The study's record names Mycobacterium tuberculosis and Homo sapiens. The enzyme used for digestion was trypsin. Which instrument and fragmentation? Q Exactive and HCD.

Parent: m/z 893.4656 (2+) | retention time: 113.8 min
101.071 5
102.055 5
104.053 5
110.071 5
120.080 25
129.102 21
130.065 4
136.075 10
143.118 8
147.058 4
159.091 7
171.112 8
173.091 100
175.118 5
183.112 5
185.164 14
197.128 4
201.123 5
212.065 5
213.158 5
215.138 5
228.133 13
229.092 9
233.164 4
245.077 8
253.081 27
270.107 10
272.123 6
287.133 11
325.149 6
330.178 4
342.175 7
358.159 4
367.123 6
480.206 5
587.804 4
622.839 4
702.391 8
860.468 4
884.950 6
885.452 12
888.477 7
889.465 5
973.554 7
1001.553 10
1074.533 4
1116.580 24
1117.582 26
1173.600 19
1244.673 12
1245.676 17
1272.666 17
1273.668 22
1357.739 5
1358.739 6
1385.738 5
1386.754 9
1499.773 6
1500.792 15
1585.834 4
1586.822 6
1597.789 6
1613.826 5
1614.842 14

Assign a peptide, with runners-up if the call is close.
VALFRDWIDGVLNNPG (confidence 99%)

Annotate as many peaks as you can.
y_2: 173.091
b_9 isotope: 1117.582
imm(F): 120.080
b_9: 1116.580
b_11 isotope: 1273.668
b_10: 1173.600
a_11 isotope: 1245.676
b_11: 1272.666
VL-28 internal: 185.164
LN internal: 228.133
a_11: 1244.673
prec-17(2+) isotope: 885.452
y_3: 287.133
b_8: 1001.553
y_3-17: 270.107
NN internal: 229.092
b_2: 171.112
b_6: 702.391
a_2: 143.118
b_7: 888.477
a_8: 973.554
LNN internal: 342.175
imm(W): 159.091
DGV internal: 272.123
prec-17(2+): 884.950
VL internal: 213.158
b_14: 1613.826
a_14: 1585.834

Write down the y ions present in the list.
y2 and y3.

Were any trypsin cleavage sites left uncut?
1, located after R5.